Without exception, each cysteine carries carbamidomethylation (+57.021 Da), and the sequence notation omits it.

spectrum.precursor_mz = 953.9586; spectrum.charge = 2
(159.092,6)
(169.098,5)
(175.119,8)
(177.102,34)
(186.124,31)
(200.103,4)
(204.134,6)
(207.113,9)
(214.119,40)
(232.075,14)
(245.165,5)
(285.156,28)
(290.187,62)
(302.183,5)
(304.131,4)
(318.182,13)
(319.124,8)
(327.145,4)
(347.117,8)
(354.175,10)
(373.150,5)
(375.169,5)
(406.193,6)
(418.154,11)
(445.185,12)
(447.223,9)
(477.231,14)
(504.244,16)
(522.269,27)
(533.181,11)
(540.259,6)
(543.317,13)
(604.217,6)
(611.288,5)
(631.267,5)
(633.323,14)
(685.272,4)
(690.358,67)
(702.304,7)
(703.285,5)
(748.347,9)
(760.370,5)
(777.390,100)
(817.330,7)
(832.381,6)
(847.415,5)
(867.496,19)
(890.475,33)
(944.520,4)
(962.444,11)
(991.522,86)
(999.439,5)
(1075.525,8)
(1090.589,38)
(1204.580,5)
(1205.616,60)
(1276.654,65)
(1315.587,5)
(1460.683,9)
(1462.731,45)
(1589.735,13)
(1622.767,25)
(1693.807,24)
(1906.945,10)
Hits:
1. NVACWADVTISPAPSYR (high, 99%)
Modifications: only the fixed ones | Calculated mass: 1905.9043 Da | Cleavages seen: 12 of 16 | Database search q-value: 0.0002 | Source protein: Pectate lyase (BJF96_g3552, A0AA44WP29) | Organism: Verticillium dahliae | Stretches of unproven order: N1-V2, P12-A13, P14-Y16
What each peak is:
- 159.092: imm. W
- 169.098: PA internal
- 175.119: y1
- 186.124: a2
- 214.119: b2
- 232.075: AC internal
- 285.156: b3
- 319.124: CW-28 internal
- 347.117: CW internal
- 373.150: WAD internal
- 418.154: ACW internal
- 445.185: b4
- 522.269: y4
- 533.181: CWAD internal
- 631.267: b5
- 685.272: b6-17
- 690.358: y6
- 702.304: b6
- 760.370: y7-17
- 777.390: y7
- 817.330: b7
- 890.475: y8
- 991.522: y9
- 999.439: b9-18
- 1090.589: y10
- 1205.616: y11
- 1276.654: y12
- 1462.731: y13
- 1622.767: y14
- 1693.807: y15

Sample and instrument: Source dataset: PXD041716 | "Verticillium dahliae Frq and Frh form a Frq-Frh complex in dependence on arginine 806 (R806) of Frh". Sampled organism(s): Verticillium dahliae JR2. Experimental condition: strain: JR2; material: mycelium; medium: simulated xylem medium; time: 2 days; extract: GFP pull-down eluate. Cleaved with trypsin. Instrument for these spectra: Q Exactive HF. Fragment m/z values are singly charged equivalents where a charge could be assigned, and as recorded otherwise.